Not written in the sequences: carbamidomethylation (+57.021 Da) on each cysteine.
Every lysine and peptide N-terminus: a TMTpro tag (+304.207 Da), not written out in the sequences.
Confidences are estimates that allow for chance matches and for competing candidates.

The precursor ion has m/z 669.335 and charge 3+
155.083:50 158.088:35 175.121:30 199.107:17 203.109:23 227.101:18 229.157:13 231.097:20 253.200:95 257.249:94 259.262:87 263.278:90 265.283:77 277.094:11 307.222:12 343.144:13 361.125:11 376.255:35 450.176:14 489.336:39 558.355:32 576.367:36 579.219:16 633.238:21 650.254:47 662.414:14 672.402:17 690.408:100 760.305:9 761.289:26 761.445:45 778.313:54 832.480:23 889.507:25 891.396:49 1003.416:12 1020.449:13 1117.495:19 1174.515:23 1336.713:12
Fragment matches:
mz,ion
690.408,b4
778.313,y6
155.083,int(GP)
891.396,y7
650.254,y5
761.445,b5
489.336,b2
576.367,b3
376.255,b1
558.355,b3-H2O
175.121,y1
761.289,y6-NH3
889.507,b7
832.480,b6
1174.515,y10
633.238,y5-NH3
1117.495,y9
227.101,int(PE)
199.107,int(PE-CO)
672.402,b4-H2O
579.219,y4
662.414,a4
450.176,y3
1020.449,y8
1003.416,y8-NH3
760.305,y6-H2O
Proposed peptide: ALSNAAGPELQAECDR
Conf.: near certain
Close rivals: nothing close
Modifications: only the fixed ones | Elemental formula: C76[13C]7H137N23[15N]2O30S | Explained intensity: 57% | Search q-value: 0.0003 | Observed mass: 2004.983 Da | Residues the ladder does not order: C14-D15

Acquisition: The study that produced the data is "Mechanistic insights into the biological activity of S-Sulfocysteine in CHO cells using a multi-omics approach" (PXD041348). Organism of origin: Cricetulus griseus. Sample conditions: run type: fraction series; strain: CHO-K1 GS; material: cells; extract: tryptic peptides, high pH reversed-phase fraction; fraction: fraction 1. Enzyme: trypsin. The spectra were recorded on timsTOF Pro.